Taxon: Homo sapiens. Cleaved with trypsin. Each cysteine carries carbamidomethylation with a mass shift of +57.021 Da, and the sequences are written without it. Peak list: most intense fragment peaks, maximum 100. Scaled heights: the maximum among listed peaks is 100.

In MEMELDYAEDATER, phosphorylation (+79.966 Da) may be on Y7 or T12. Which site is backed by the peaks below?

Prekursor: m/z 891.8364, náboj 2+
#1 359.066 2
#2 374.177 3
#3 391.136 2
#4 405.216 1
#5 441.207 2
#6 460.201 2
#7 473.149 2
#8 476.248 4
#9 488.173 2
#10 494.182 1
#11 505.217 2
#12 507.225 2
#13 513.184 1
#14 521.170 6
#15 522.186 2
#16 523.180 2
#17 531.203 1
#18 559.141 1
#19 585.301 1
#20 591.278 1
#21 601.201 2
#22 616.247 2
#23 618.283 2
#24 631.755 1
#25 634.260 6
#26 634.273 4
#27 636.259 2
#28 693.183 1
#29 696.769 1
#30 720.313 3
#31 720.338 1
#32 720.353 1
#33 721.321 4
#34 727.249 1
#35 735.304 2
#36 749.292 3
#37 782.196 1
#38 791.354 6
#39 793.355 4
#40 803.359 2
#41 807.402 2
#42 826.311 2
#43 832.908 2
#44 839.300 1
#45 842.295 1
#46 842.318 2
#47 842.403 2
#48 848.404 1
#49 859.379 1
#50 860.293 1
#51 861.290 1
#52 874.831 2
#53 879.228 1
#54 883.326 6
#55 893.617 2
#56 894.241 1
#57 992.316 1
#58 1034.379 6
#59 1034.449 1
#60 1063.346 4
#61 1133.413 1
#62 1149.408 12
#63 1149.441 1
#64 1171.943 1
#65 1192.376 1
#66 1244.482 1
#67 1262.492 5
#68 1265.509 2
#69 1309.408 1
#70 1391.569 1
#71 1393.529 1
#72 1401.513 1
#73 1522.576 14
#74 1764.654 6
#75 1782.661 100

Ion(s) y4 at 476.248, y7 at 791.354 and b8 at 1063.346: match for Y7, no match for T12. Assigned site Y7: MEMELDY[Phospho]AEDATER.

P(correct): 99%
Matched peaks: 374.177 [int(MEL)], 405.216 [y3], 476.248 [y4], 521.170 [b4], 559.141 [int(DY[Phospho]AE)], 591.278 [y5], 616.247 [b5-H2O], 631.755 [y10 2+], 634.260 [b5], 720.313 [y6], 749.292 [b6], 791.354 [y7], 826.311 [y13 2+], 883.326 [parent-NH3 2+], 992.316 [b7], 1034.379 [y8], 1063.346 [b8], 1149.408 [y9], 1192.376 [b9], 1244.482 [y10-H2O], 1262.492 [y10], 1522.576 [y12], 1782.661 [parent]